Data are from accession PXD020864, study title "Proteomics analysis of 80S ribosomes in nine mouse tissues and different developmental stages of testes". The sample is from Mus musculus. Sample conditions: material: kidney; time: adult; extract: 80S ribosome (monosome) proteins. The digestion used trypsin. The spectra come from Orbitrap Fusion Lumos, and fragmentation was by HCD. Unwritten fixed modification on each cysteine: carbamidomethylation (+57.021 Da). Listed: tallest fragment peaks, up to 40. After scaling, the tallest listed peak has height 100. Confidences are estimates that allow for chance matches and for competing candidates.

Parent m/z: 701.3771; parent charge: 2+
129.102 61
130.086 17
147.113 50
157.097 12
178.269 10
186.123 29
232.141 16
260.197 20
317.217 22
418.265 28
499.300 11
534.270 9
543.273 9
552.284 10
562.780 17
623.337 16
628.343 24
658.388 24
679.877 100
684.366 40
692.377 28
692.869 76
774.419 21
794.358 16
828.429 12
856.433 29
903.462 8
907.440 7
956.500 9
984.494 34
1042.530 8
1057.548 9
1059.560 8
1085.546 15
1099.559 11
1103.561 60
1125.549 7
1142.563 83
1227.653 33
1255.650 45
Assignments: y1 +K = 147.11, y2 +I = 260.20, y3 +G = 317.22, y4 +T = 418.27, y7 +PMQ = 774.42, y8 +E = 903.46, y9 +R = 1059.56, y11^2 +SV = 623.34, b1 +[Carbamyl]-I = 157.10, b4 +SVR = 499.30, b5 +E = 628.34, b7 +PM = 856.43, b8 +Q = 984.49, b9 +T = 1085.55, b9^2 = 543.27, b10 +G = 1142.56, b11 +I = 1255.65, y1-17 = 130.09, y9-17 = 1042.53, y11-18 = 1227.65, b9-18^2 = 534.27, b10-18^2 = 562.78, a1 = 129.10, a8 = 956.50, a9 = 1057.55, precursor-18^2 = 692.38, precursor-17^2 = 692.87
Putative IDs:
  [Carbamyl]-ISVREPMQTGIK 90%
Monoisotopic mass: 1400.7446 Da; Matched intensity: 67%; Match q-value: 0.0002; Taxon: Mus musculus; Measured neutral mass: 1400.740 Da; Order not shown by the fragments: S2-V3, P6-M7